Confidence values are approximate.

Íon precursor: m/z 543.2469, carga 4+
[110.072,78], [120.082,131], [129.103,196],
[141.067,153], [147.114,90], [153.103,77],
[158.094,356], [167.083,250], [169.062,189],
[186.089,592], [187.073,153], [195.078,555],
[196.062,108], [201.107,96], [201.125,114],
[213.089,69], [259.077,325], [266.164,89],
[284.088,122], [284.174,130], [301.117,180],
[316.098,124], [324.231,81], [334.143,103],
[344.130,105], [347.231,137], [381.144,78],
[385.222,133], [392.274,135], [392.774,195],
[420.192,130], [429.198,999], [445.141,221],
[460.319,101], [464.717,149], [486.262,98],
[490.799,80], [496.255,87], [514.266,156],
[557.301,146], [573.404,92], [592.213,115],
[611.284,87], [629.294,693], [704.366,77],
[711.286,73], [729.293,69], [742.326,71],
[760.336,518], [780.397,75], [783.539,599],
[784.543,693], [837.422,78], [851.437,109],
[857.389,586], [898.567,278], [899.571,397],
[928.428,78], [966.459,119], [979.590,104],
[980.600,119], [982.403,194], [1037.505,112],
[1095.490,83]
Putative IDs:
#1 EM(+15.99)GEFFKDLEAPMDETHK	0.90
Modified residues: oxidation on M2 | Elemental formula: C94H140N22O33S2 | Precursor mass error: +8.8 ppm | Bond coverage: 8 of 17 | From protein: Sterile alpha motif domain-containing protein 15 (SAMD15, Q9P1V8) | Position in protein: 114-131 | Precursor neutral mass: 2168.958 Da | Residues whose order the peaks leave open: E1-E10
Marked peaks:
110.07,imm(H)
120.08,imm(F)
129.10,y1-H2O
147.11,y1
169.06,GE-H2O internal
187.07,GE internal
213.09,b2-CH4SO
259.08,b2-H2O
266.16,y2-H2O
284.17,y2
316.10,b3-H2O
334.14,GEF internal
344.13,PMD internal
385.22,y3
420.19,y7-H2O^2
429.20,y7^2
445.14,b4-H2O
464.72,y8^2
486.26,KDLE internal
496.26,y4-H2O
514.27,y4
592.21,b5-H2O
611.28,y5-H2O
629.29,y5
711.29,PMDETH internal
742.33,y6-H2O
760.34,y6
857.39,y7
928.43,y8
982.40,b8-H2O
1095.49,b9-H2O

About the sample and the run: This sample is of Homo sapiens origin. Proteins were digested with trypsin. The technique used to fragment the peptides was HCD.